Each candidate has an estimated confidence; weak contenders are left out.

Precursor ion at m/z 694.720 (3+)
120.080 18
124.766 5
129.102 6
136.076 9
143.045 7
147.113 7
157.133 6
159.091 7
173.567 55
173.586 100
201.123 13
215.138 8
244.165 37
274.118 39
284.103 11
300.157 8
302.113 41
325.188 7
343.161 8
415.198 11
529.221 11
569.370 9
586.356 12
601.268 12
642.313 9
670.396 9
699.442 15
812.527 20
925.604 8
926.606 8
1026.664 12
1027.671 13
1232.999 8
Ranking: {"DWLADINDITILLTQIPK": "99%"}
Elemental formula: C96H156N22O29; Intensity explained: 52%; Backbone bonds with an ion: 10 of 17; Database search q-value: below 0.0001; Protein: Lysosomal acid lipase/cholesteryl ester hydrolase (Lipa, Q9Z0M5); Position in protein: 343-360; Stretches of unproven order: D1-W2, A4-D5, I6-I9, T14-I16
Fragment matches: y1-H2O+ 129.10; y1+ 147.11; imm. W 159.09; internal IT 215.14; y2+ 244.17; a2+ 274.12; b2-H2O+ 284.10; internal LAD 300.16; b2+ 302.11; internal DIN 343.16; b3+ 415.20; y5+ 586.36; b5+ 601.27; y6+ 699.44; y7+ 812.53; y8+ 925.60; y8+ isotope 926.61; y9+ 1026.66; y9+ isotope 1027.67

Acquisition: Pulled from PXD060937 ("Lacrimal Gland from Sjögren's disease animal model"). Sample source (organism): Mus musculus. Lacrimal glands lysed in 8 M urea buffer, sonicated; 200 µg protein digested with trypsin/Lys-C on S-Trap; nanoLC (C18, 120 min gradient) on Orbitrap Fusion, DDA top-20 HCD, label-free quantitation. Sample conditions: material: lacrimal gland; strain: NOR/LtJ (NOD-derived); health: Sjögren's disease model (dry eye); time: 38 weeks of age; extract: urea lysate, S-Trap tryptic digest. Protein digestion was performed with trypsin. Fragmentation by HCD; spectra measured on Orbitrap Fusion ETD.